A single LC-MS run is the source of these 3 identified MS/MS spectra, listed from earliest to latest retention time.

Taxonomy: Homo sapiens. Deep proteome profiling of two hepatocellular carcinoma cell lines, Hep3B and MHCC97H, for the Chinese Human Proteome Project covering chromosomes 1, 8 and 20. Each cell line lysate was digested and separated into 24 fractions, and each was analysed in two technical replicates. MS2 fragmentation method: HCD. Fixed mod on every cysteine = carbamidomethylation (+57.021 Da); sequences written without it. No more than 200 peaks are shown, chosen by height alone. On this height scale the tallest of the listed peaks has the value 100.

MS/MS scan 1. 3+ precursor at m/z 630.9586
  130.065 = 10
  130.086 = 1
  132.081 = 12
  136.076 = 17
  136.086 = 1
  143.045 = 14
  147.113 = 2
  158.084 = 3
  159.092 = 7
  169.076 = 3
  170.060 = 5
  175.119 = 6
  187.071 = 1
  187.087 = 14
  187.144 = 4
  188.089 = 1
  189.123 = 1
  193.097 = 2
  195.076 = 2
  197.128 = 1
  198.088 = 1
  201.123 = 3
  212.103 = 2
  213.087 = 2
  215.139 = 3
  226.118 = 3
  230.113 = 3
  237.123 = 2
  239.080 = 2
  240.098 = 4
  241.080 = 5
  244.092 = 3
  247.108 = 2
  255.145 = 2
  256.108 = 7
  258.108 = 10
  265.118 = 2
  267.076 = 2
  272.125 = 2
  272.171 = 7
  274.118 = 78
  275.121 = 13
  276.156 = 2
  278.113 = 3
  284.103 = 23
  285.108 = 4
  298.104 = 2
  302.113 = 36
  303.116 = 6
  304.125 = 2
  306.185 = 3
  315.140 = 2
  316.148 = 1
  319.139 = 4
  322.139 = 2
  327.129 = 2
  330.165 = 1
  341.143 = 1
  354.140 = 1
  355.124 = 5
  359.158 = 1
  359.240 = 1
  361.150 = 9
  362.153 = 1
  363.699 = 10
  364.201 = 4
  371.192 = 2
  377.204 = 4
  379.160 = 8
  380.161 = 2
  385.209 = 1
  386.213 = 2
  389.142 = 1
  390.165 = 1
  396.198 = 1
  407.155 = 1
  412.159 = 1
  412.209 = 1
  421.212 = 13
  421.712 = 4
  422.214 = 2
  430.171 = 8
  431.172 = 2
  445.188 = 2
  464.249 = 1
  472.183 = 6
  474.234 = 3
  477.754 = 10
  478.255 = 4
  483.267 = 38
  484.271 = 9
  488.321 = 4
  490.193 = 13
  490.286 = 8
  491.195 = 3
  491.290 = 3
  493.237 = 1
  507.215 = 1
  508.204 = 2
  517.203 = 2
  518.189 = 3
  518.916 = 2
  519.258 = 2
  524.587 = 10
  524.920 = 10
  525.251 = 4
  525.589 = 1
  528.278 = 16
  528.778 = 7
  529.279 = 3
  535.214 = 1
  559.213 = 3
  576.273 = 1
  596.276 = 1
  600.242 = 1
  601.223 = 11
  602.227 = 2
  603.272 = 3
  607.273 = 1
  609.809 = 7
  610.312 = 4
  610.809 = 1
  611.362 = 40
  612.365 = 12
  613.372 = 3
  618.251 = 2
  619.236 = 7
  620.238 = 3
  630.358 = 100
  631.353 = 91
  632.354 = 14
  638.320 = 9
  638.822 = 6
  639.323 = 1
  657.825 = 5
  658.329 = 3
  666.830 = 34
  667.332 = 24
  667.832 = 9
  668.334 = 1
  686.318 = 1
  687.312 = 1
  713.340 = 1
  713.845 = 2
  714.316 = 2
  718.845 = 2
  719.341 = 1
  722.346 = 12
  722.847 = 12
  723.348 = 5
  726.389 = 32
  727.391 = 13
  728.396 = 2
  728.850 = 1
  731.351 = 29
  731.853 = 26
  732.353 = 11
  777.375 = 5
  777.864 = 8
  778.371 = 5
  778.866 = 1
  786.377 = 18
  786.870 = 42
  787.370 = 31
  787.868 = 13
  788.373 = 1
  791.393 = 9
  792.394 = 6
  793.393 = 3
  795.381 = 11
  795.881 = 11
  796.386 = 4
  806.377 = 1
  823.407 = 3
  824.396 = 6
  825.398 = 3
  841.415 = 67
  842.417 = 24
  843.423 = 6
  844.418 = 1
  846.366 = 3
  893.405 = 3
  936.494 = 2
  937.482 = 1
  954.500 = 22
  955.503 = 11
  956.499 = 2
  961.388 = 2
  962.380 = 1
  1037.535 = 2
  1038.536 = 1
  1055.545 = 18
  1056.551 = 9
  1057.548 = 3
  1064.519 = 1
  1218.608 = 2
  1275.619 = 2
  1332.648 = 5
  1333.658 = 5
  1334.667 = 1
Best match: DWQEGGYTIN(deam)DKPNPR
Est. probability: 0.99
Lower-ranked matches: nothing close
Formula: C82H119N23O29
Source protein: Long-chain-fatty-acid--CoA ligase 4 (ACSL4, O60488)
Position in protein: 501-516
Precursor neutral mass: 1889.854 Da
Fragment matches:
* 136.076 = imm. Y
* 159.092 = imm. W
* 175.119 = y1
* 187.071 = int EG
* 187.144 = int TI-CO
* 197.128 = int TI-H2O
* 212.103 = int PN
* 215.139 = int TI
* 230.113 = int QE-CO
* 237.123 = int YT-CO
* 240.098 = int QE-H2O
* 244.092 = int EGG
* 247.108 = int YT-H2O
* 255.145 = y2-NH3
* 258.108 = int QE
* 265.118 = int YT
* 272.171 = y2
* 274.118 = a2
* 275.121 = a2 13C
* 278.113 = int GGY
* 284.103 = b2-H2O
* 285.108 = b2-H2O 13C
* 302.113 = b2
* 303.116 = b2 13C
* 306.185 = y5 2+
* 322.139 = int GYT
* 330.165 = int TIN(deam)
* 359.158 = int N(deam)DK
* 363.699 = y6 2+
* 364.201 = y6 2+ 13C
* 379.160 = int GGYT
* 380.161 = int GGYT 13C
* 386.213 = y3
* 407.155 = int EGGY
* 412.159 = b3-H2O
* 412.209 = y7-H2O 2+
* 421.212 = y7 2+
* 421.712 = y7 2+ 13C
* 422.214 = y7 2+ 13C2
* 430.171 = b3
* 431.172 = b3 13C
* 477.754 = y8 2+
* 478.255 = y8 2+ 13C
* 483.267 = y4
* 484.271 = y4 13C
* 528.278 = y9 2+
* 528.778 = y9 2+ 13C
* 529.279 = y9 2+ 13C2
* 559.213 = b4
* 609.809 = y10 2+
* 610.312 = y10 2+ 13C
* 610.809 = y10 2+ 13C2
* 611.362 = y5
* 612.365 = y5 13C
* 613.372 = y5 13C2
* 638.320 = y11 2+
* 638.822 = y11 2+ 13C
* 639.323 = y11 2+ 13C2
* 657.825 = y12-H2O 2+
* 658.329 = y12-H2O 2+ 13C
* 666.830 = y12 2+
* 667.332 = y12 2+ 13C
* 667.832 = y12 2+ 13C2
* 668.334 = y12 2+ 13C3
* 722.346 = y13-H2O 2+
* 722.847 = y13-H2O 2+ 13C
* 723.348 = y13-H2O 2+ 13C2
* 726.389 = y6
* 727.391 = y6 13C
* 728.396 = y6 13C2
* 731.351 = y13 2+
* 731.853 = y13 2+ 13C
* 732.353 = y13 2+ 13C2
* 786.377 = y14-H2O 2+
* 786.870 = y14-NH3 2+
* 787.370 = y14-NH3 2+ 13C
* 787.868 = y14-NH3 2+ 13C2
* 788.373 = y14-NH3 2+ 13C3
* 795.381 = y14 2+
* 795.881 = y14 2+ 13C
* 796.386 = y14 2+ 13C2
* 823.407 = y7-H2O
* 824.396 = y7-NH3
* 825.398 = y7-NH3 13C
* 841.415 = y7
* 842.417 = y7 13C
* 843.423 = y7 13C2
* 936.494 = y8-H2O
* 937.482 = y8-NH3
* 954.500 = y8
* 955.503 = y8 13C
* 956.499 = y8 13C2
* 1037.535 = y9-H2O
* 1038.536 = y9-H2O 13C
* 1055.545 = y9
* 1056.551 = y9 13C
* 1057.548 = y9 13C2
* 1218.608 = y10
* 1332.648 = y12
* 1333.658 = y12 13C
* 1334.667 = y12 13C2

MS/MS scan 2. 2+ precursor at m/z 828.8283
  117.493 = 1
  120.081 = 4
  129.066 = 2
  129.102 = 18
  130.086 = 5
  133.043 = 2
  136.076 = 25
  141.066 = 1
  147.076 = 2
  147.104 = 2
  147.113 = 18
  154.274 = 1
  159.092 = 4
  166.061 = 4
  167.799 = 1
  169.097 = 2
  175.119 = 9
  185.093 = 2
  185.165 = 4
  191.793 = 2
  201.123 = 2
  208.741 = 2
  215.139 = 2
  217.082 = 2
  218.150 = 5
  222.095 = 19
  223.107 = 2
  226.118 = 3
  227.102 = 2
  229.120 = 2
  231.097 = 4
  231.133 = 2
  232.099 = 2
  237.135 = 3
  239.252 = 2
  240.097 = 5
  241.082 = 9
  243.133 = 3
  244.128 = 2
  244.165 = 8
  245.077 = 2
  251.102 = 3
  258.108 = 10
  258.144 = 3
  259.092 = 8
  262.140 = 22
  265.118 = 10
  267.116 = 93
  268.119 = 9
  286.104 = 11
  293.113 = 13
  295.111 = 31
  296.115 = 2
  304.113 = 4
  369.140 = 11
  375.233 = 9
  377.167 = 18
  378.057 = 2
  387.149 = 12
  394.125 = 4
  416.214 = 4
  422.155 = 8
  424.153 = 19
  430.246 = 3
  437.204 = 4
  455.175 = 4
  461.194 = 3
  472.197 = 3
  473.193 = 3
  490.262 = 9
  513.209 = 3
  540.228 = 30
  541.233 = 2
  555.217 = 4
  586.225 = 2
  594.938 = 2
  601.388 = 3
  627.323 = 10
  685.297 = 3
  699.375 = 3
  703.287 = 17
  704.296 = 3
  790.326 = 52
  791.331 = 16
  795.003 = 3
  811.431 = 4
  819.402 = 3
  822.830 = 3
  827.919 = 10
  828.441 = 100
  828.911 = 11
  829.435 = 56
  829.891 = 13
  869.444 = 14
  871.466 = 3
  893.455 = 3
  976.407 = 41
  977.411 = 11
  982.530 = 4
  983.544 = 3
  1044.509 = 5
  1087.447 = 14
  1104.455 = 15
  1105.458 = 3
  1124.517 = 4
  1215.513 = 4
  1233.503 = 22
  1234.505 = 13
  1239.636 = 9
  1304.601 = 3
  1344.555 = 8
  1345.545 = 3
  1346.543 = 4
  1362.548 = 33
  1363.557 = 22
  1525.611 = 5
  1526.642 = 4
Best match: MYEEQWSYYDDK
Est. probability: 0.99
Lower-ranked matches: nothing close
Formula: C75H97N15O26S
Source protein: Tight junction protein 1 (TJP1, Q07157)
Position in protein: 1086-1097
Precursor neutral mass: 1655.642 Da
Fragment matches:
* 129.102 = y1-H2O
* 130.086 = y1-NH3
* 136.076 = imm. Y
* 147.113 = y1
* 159.092 = imm. W
* 223.107 = int SY-CO
* 231.097 = int EE-CO
* 240.097 = int EQ-H2O
* 241.082 = int EE-H2O
* 244.128 = y2-H2O
* 251.102 = int SY
* 258.108 = int EQ
* 259.092 = int EE
* 262.140 = y2
* 265.118 = int YE-CO
* 267.116 = a2
* 268.119 = a2 13C
* 293.113 = int YE
* 295.111 = b2
* 296.115 = b2 13C
* 377.167 = y3
* 387.149 = y6-NH3 2+
* 394.125 = int YDD
* 422.155 = int YEE
* 424.153 = b3
* 540.228 = y4
* 541.233 = y4 13C
* 703.287 = y5
* 704.296 = y5 13C
* 790.326 = y6
* 791.331 = y6 13C
* 976.407 = y7
* 977.411 = y7 13C
* 1104.455 = y8
* 1105.458 = y8 13C
* 1233.503 = y9
* 1234.505 = y9 13C
* 1362.548 = y10
* 1363.557 = y10 13C
* 1525.611 = y11

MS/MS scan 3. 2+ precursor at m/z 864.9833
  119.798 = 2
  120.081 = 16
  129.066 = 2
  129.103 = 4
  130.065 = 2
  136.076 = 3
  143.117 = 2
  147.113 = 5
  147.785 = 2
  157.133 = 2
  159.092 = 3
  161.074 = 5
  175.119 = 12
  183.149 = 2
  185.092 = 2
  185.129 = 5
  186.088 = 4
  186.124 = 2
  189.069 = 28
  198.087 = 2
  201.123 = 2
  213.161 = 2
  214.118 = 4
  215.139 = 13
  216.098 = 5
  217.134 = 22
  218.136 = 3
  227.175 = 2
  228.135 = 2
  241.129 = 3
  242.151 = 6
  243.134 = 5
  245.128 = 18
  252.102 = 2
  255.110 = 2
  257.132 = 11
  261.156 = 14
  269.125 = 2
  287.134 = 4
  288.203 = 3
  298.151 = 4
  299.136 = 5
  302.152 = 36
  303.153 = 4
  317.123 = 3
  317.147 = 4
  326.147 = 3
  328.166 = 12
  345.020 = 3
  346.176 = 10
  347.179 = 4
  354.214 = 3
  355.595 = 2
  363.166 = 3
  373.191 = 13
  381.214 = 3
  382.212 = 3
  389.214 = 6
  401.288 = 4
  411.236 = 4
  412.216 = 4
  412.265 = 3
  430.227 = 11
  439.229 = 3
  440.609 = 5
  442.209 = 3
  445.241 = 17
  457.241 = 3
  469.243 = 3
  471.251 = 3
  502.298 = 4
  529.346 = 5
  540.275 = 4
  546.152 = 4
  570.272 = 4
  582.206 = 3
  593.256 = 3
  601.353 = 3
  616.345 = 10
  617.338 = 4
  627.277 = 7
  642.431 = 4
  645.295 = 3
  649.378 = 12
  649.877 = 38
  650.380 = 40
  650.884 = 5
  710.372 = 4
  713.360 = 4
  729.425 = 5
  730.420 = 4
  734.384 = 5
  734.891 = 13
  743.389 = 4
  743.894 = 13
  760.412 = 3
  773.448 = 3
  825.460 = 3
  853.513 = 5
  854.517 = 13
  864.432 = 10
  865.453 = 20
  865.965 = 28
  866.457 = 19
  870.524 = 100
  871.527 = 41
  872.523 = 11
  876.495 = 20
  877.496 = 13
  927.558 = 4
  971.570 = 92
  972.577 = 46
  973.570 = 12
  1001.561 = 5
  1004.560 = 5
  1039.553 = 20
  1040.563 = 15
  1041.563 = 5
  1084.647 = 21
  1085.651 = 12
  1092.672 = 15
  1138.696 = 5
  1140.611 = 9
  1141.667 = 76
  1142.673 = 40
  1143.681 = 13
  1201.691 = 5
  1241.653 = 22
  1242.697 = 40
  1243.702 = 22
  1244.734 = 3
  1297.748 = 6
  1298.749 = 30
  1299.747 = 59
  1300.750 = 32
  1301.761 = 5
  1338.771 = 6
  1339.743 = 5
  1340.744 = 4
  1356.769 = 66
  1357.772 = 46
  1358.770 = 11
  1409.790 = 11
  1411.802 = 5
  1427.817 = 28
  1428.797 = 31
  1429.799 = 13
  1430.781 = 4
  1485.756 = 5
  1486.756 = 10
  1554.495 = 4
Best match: GMIAGGTGITPMLQLIR
Est. probability: 0.90
Lower-ranked matches: nothing close
Formula: C75H133N21O21S2
Precursor neutral mass: 1727.952 Da
Fragment matches:
* 129.066 = int AG
* 157.133 = int IA-CO
* 161.074 = a2
* 175.119 = y1
* 185.129 = int IA
* 186.088 = int AGG
* 189.069 = b2
* 198.087 = int GGT-H2O
* 215.139 = int IT
* 216.098 = int GGT
* 227.175 = int LI
* 242.151 = int LQ
* 287.134 = int AGGT
* 288.203 = y2
* 302.152 = b3
* 303.153 = b3 13C
* 373.191 = b4
* 401.288 = y3
* 529.346 = y4
* 570.272 = b7-H2O
* 642.431 = y5
* 650.380 = y12 2+
* 650.884 = y12 2+ 13C
* 870.524 = y7
* 871.527 = y7 13C
* 872.523 = y7 13C2
* 971.570 = y8
* 972.577 = y8 13C
* 1084.647 = y9
* 1085.651 = y9 13C
* 1141.667 = y10
* 1142.673 = y10 13C
* 1143.681 = y10 13C2
* 1299.747 = y12
* 1300.750 = y12 13C
* 1301.761 = y12 13C2
* 1339.743 = y13-NH3
* 1340.744 = y13-NH3 13C
* 1356.769 = y13
* 1357.772 = y13 13C
* 1358.770 = y13 13C2
* 1409.790 = y14-H2O
* 1427.817 = y14
Looks chimeric with: IEPFTTYFLNLQGGK, charge 2, m/z 864.46; its peaks: y1 147.113, b2 243.134, y3 261.156, y4 389.214, y5 502.298, y6 616.345, y7 729.425, y8 876.495, y9 1039.553, y10 1140.611, y11 1241.653